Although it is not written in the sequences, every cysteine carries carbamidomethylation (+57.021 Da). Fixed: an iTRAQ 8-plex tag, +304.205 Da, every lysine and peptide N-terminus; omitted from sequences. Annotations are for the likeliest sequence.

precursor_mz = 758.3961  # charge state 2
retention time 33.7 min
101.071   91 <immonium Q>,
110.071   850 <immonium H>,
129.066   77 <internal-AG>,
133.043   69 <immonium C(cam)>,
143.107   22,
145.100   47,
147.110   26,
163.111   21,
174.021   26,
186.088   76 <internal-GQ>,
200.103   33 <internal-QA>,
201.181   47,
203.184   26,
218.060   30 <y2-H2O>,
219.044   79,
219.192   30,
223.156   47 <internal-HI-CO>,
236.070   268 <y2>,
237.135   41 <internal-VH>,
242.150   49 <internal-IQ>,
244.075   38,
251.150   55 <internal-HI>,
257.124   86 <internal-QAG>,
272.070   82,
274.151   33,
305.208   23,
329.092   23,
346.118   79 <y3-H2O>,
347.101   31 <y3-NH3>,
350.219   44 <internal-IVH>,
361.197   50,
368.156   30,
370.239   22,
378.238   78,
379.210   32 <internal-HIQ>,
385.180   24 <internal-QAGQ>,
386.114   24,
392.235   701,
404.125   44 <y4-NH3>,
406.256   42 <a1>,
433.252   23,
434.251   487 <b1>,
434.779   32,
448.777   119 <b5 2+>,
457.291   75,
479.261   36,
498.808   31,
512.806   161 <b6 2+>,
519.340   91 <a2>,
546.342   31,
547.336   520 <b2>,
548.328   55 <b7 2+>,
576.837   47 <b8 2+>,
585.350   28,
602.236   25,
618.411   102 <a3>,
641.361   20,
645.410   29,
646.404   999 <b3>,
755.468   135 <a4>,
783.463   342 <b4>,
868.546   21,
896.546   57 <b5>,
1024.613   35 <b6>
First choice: EIVHIQAGQCG (prob. 0.50); else EIVHLQAGQCG (prob. 0.50)
Observed mass: 1514.778 Da

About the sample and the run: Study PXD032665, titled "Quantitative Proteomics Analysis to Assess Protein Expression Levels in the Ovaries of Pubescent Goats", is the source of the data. The material is from Capra hircus. Recorded for this sample: strain: Anhui white goat; material: ovary; itraq mix: prepubertal and pubertal ovaries. Enzymatic digestion was performed using trypsin. Data were collected on Q Exactive HF.